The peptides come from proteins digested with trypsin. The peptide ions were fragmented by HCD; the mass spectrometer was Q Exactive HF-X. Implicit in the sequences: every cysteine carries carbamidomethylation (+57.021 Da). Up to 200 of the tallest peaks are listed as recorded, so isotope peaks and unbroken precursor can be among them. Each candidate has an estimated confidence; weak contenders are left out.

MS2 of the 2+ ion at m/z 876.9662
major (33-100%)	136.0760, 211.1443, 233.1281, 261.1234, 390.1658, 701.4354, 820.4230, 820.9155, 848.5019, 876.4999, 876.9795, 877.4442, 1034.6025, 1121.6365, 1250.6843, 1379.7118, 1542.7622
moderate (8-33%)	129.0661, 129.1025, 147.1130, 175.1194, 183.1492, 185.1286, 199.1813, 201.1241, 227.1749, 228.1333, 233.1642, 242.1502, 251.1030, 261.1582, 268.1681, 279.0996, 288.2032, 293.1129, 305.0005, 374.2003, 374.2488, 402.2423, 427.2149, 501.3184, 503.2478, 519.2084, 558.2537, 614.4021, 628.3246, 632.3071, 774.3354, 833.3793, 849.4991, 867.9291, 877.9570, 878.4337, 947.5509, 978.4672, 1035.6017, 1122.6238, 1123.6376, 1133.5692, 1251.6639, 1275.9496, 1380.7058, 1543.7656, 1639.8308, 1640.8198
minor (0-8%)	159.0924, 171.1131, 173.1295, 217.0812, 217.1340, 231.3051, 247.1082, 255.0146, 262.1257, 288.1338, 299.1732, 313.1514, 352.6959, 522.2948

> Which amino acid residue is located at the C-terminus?
That is arginine (R).

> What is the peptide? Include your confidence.
IPYEESSVFSLVNIR
How sure: very strong, 99%

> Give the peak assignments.
imm. Y = 136.08, int. SL-CO = 173.13, y1+ = 175.12, a2+ = 183.15, int. SL = 201.12, b2+ = 211.14, int. ES = 217.08, int. NI = 228.13, int. PY-CO = 233.13, int. PY = 261.12, int. PY isotope = 262.13, y2+ = 288.20, int. YE = 293.11, b3+ = 374.20, int. PYE = 390.17, y3+ = 402.24, y4+ = 501.32, b4+ = 503.25, int. PYEE = 519.21, y5+ = 614.40, y6+ = 701.44, y14++ = 820.42, y7+ = 848.50, y7+ isotope = 849.50, y8+ = 947.55, y9+ = 1034.60, y9+ isotope = 1035.60, y10+ = 1121.64, y11+ = 1250.68, y12+ = 1379.71, y12+ isotope = 1380.71, y13+ = 1542.76, y13+ isotope = 1543.77, y14+ = 1639.83